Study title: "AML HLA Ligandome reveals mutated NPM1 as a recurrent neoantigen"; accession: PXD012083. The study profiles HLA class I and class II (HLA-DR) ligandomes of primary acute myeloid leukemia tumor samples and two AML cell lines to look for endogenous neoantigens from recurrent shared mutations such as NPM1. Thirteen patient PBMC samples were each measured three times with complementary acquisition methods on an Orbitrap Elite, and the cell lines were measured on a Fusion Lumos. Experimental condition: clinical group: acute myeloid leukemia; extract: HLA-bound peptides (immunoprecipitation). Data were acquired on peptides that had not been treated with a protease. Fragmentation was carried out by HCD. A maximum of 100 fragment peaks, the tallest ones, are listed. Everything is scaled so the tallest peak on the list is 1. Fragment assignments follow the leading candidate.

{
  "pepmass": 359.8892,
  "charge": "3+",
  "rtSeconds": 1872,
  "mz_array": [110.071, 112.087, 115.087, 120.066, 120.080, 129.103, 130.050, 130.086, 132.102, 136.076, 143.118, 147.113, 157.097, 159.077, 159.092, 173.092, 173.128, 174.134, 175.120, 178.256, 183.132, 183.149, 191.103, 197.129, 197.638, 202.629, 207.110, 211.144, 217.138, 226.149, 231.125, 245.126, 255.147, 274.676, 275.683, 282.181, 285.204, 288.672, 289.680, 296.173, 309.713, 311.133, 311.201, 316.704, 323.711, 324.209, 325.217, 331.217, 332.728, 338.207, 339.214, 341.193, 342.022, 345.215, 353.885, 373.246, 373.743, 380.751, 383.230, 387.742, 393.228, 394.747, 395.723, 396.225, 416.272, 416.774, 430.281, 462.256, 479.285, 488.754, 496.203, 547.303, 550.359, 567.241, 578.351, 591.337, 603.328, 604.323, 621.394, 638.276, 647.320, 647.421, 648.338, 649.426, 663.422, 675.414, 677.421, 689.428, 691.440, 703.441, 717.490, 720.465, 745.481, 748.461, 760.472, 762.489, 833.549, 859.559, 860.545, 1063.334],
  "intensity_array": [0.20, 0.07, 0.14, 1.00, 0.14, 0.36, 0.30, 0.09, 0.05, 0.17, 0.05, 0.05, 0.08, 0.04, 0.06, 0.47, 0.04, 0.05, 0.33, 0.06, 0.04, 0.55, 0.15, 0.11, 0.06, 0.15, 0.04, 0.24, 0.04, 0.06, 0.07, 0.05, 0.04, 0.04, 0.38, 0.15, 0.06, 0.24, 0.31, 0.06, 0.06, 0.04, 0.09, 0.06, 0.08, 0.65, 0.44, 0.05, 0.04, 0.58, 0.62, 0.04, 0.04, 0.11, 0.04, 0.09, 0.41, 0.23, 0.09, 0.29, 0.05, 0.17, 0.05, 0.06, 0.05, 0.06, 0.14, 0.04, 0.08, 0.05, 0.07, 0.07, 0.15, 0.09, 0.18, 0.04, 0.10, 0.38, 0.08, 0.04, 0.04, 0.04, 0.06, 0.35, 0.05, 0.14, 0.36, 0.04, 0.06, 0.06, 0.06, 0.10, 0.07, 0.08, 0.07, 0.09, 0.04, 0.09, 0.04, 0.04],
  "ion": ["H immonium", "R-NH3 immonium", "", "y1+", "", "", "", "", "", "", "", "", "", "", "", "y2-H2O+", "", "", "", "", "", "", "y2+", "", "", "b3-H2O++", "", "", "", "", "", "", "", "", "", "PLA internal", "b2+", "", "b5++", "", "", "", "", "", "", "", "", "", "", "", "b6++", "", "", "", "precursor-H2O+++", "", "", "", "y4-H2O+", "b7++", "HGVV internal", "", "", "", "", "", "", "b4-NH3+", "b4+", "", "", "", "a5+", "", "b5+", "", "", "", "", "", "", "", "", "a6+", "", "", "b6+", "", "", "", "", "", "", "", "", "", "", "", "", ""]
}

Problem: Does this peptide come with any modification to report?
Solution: None.

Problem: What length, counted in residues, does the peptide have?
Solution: Peptide length = 10 residues.

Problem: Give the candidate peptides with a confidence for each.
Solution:
#1 RKHGVVPLAT (0.99)

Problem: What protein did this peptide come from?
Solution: Large ribosomal subunit protein eL21 (RPL21, P46778), residues 20 to 29.

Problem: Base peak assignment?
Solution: The ion y1+ gives the peak at m/z 120.066; it corresponds to the last residue (T), charge 1+.